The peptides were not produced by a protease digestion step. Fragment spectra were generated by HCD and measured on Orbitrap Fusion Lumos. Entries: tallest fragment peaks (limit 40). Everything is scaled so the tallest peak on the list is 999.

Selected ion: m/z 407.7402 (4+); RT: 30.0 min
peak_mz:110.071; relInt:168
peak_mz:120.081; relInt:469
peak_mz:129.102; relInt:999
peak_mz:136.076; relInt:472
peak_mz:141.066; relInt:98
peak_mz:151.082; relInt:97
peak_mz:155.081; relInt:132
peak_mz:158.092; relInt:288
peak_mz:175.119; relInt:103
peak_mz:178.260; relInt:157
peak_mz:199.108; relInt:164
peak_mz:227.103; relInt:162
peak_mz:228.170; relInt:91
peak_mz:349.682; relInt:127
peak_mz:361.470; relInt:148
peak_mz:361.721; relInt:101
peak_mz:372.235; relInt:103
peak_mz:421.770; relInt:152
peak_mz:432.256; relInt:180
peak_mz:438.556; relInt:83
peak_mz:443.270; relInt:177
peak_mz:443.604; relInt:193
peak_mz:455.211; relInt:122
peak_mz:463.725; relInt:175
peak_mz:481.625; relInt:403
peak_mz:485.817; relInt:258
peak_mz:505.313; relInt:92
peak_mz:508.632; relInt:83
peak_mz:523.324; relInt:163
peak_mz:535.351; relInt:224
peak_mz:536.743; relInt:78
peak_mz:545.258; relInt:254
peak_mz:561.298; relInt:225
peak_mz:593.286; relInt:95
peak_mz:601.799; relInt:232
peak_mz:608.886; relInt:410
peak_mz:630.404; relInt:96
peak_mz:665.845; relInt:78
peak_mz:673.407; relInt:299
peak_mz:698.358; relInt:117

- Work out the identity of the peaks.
  175.119 y1+; 372.235 y6++; 421.770 y7++; 485.817 y8++; 535.351 y9++; 608.886 y10++; 673.407 y11++; 481.625 y12+++; 361.470 y12++++; 158.092 a2+; 120.081 imm(F); 361.721 y12++++ isotope

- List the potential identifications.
    NAPEFVKVKGNLRR - secure, 99%